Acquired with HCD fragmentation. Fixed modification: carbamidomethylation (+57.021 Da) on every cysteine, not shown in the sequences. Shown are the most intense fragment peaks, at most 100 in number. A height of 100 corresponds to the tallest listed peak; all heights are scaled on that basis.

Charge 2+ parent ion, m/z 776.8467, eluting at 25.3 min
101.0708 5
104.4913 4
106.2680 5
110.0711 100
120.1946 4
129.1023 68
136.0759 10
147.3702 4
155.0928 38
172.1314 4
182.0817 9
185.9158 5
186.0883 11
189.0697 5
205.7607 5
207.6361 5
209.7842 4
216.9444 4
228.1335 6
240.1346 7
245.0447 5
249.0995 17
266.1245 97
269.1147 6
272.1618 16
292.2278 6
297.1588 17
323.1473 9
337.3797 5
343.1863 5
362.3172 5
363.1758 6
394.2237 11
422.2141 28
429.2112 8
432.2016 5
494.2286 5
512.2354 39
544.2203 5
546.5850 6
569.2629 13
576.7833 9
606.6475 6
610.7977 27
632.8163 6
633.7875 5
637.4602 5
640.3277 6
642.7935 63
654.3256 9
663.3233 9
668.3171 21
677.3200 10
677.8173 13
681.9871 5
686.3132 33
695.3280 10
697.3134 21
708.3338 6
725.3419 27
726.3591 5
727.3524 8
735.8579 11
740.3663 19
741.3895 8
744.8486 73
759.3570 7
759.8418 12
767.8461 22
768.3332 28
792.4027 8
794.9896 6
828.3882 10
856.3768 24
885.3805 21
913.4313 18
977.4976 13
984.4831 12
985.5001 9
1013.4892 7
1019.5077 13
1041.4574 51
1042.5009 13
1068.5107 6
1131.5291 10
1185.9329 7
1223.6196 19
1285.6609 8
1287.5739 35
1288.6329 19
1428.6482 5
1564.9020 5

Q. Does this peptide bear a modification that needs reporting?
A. Yes. To report: oxidation on M5.

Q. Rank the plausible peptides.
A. HQGVM(+15.99)VGMGQKDSY
Estimated probability: 99%

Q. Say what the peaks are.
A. immonium Q (101.0708), immonium H (110.0711), immonium Y (136.0759), y1 (182.0817), int QG (186.0883), int GM (189.0697), b2-NH3 (249.0995), b2 (266.1245), y2 (269.1147), b3 (323.1473), b7(2+) (363.1758), b4 (422.2141), int GQKD (429.2112), y4-H2O (494.2286), y4 (512.2354), b12-H2O(2+) (633.7875), a6 (640.3277), b12(2+) (642.7935), b6 (668.3171), b13(2+) (686.3132), y6 (697.3134), b7 (725.3419), p-CH4SO(2+) (744.8486), p-H2O(2+) (767.8461), p-NH3(2+) (768.3332), a8 (828.3882), b8 (856.3768), y8 (885.3805), b10 (1041.4574), y12 (1287.5739)

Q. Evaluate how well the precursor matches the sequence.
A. Compared with the calculated m/z (776.8478), the error amounts to -1.4 ppm.

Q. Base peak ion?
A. m/z 110.0711 corresponds to immonium H, i.e. the immonium ion of histidine.